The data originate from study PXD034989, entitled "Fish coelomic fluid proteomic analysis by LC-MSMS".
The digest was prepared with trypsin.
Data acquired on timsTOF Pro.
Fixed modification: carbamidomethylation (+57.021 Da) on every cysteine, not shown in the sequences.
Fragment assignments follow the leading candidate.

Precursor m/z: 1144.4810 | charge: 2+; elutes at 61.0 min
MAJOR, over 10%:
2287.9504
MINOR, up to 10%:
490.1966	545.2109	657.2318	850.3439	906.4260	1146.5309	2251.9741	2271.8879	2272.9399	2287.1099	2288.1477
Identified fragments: y8 (906.4260) | b5 (490.1966) | b8 (850.3439) | parent (2287.9504)
Call: MGSDVTMQCGSLDNDASVSWK (confidence 0.60)
Measured neutral mass: 2286.947 Da